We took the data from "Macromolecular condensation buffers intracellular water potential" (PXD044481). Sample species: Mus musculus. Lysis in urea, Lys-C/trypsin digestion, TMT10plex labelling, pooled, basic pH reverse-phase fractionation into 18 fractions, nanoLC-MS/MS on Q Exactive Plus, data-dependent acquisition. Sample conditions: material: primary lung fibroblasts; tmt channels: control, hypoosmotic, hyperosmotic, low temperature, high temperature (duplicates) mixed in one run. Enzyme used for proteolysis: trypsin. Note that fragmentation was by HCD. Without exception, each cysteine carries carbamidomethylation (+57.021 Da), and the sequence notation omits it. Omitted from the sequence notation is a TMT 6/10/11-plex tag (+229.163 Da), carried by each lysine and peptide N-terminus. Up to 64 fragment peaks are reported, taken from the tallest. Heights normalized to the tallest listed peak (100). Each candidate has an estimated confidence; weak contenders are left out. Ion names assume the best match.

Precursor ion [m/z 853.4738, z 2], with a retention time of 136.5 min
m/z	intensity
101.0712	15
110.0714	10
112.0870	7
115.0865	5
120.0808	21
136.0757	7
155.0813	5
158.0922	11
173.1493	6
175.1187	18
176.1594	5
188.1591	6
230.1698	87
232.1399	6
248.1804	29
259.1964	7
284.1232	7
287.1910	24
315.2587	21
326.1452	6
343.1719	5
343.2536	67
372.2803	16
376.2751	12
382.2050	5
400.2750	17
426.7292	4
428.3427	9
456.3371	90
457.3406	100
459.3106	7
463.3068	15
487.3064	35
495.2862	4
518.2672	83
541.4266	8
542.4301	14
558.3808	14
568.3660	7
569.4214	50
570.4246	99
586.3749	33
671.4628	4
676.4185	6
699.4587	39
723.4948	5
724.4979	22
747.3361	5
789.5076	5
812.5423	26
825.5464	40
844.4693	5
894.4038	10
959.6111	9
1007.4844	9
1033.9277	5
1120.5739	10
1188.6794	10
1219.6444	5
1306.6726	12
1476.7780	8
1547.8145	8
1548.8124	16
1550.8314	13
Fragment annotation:
101.0712: imm(Q)
112.0870: imm(R-NH3)
120.0808: imm(F)
158.0922: y1-NH3
175.1187: y1
230.1698: whole tag
232.1399: y2
259.1964: a1
287.1910: b1
343.1719: y3-NH3
372.2803: a2
400.2750: b2
459.3106: a3
487.3064: b3
518.2672: y5
558.3808: a4
568.3660: b4-H2O
586.3749: b4
671.4628: a5
699.4587: b5
747.3361: y7
812.5423: b6
844.4693: precursor-H2O^2
894.4038: y8
959.6111: b7
1007.4844: y9
1120.5739: y10
1188.6794: b9
1219.6444: y11
1306.6726: y12
Best match: GLSVLLFNDGTQGR (high)
Molecular formula: C72[13C]4H125N20[15N]O23 | Monoisotopic mass: 1704.9362 Da | Explained intensity: 44% | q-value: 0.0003 | Source protein: Phosphoacetylglucosamine mutase (Pgm3, Q9CYR6) | Position in protein: 231-244 | Measured neutral mass: 1704.933 Da | Order not shown by the fragments: N8-D9, G10-Q12